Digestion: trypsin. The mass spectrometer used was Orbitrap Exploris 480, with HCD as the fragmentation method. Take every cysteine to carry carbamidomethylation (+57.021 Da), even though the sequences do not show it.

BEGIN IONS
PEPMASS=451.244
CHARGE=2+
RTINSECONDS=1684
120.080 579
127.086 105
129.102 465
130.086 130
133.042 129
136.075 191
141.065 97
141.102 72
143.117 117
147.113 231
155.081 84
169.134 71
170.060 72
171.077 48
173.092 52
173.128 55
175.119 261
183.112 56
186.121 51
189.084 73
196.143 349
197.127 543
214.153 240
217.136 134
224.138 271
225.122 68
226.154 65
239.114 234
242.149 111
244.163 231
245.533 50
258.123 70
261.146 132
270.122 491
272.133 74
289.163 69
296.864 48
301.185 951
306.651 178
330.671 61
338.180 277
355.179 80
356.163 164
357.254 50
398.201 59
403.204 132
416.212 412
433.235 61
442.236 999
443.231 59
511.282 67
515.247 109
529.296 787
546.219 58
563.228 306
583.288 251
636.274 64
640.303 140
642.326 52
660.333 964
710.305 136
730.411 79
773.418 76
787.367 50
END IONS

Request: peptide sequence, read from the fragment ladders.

Charge 2+ and m/z 451.244 put the neutral mass of the precursor at 900.473 Da.

For the y series, read from the C-terminus and start from water plus a proton (19.018):
y1 147.113: +128.095 = K
y2 244.163: +97.050 = P
y3 301.185: +57.022 = G
y4 416.212: +115.027 = D
y5 529.296: +113.084 = L/I
y6 660.333: +131.037 = M
y7 773.418: +113.085 = L/I
Step from the last y ion to MH+: 128.06 = Q

The peptide in the match is QLMLDGPK, at 900.474 Da by calculation. The ladders do not distinguish L from I.

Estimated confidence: 99%
Peak labels: 127.086 -> int GP-CO, 129.102 -> y1-H2O, 130.086 -> y1-NH3, 147.113 -> y1, 155.081 -> int GP, 214.153 -> a2, 224.138 -> b2-H2O, 225.122 -> b2-NH3, 226.154 -> y2-H2O, 242.149 -> b2, 244.163 -> y2, 301.185 -> y3, 330.671 -> y6 2+, 355.179 -> b3-H2O, 356.163 -> b3-NH3, 398.201 -> y4-H2O, 416.212 -> y4, 442.236 -> p-H2O 2+, 511.282 -> y5-H2O, 529.296 -> y5, 583.288 -> b5-H2O, 640.303 -> b6-H2O, 642.326 -> y6-H2O, 660.333 -> y6, 773.418 -> y7